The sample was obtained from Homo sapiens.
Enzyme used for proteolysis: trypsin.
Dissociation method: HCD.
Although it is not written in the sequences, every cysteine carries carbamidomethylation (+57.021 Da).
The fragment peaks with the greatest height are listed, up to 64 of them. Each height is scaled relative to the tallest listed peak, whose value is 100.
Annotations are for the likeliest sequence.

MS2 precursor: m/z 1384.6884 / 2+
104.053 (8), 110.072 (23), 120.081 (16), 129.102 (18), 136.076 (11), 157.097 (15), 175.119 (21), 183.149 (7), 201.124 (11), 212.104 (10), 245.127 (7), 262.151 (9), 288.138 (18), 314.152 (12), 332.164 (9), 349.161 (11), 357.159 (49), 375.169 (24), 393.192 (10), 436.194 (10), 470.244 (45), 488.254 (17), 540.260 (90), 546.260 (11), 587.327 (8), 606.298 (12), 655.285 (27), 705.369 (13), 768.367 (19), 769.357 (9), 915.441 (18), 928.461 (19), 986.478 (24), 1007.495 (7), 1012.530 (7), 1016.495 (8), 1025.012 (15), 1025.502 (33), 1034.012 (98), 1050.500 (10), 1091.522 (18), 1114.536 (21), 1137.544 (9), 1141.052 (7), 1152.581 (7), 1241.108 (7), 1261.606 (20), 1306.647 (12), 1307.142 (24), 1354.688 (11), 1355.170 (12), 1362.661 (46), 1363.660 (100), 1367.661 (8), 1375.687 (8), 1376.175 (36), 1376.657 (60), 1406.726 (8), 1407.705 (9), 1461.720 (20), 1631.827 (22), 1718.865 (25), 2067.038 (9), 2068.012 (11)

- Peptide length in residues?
  Length: 24 residues.

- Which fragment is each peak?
  y1+ +R 175.119 | y2+ +S 262.151 | y3+ +M 393.192 | y4+ +F 540.260 | y5+ +D 655.285 | y6+ +I 768.367 | y7+ +F 915.441 | y8+ +A 986.478 | y9+ +Q 1114.536 | y10+ +F 1261.606 | y11+ +T 1362.661 | y12+ +V 1461.720 | y14+ +GL 1631.827 | y15+ +S 1718.865 | y16++ +H 928.461 | y18++ +PN 1034.012 | y19++ +D 1091.522 | y20++ +V 1141.052 | y22++ +SL 1241.108 | y23++ +M 1306.647 | b1+ +[Carbamyl]-I 157.097 | b2+ +M 288.138 | b3+ +S 375.169 | b4+ +L 488.254 | b5+ +V 587.327 | b9+ 1050.500 | b10+ +S 1137.544 | b13+ +GLV 1406.726 | y2-NH3+ 245.127 | y18-H2O++ 1025.012 | y18-NH3++ 1025.502 | b3-H2O+ 357.159 | b4-H2O+ 470.244 | a1+ 129.102 | parent-H2O++ 1375.687 | parent-NH3++ 1376.175 | int(SL) 201.124 | int(PN) 212.104 | int(MSL-H2O) 314.152 | int(MSL) 332.164 | int(PNH) 349.161 | int(PNHS) 436.194 | int(PNHSGL) 606.298 | immonium M 104.053 | immonium H 110.072 | immonium F 120.081 | y23++ isotope 1307.142

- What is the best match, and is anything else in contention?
  [Carbamyl]-IMSLVDPNHSGLVTFQAFIDFMSR, secure, 99%

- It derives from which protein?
  Alpha-actinin-4 (ACTN4, O43707), residues 814 to 837.

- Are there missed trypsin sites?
  No, none.

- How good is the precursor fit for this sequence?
  The calculated value is m/z 1384.6804, and the resulting error is +5.8 ppm.

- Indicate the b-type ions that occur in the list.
  b1, b2, b3, b4, b5, b9, b10 and b13.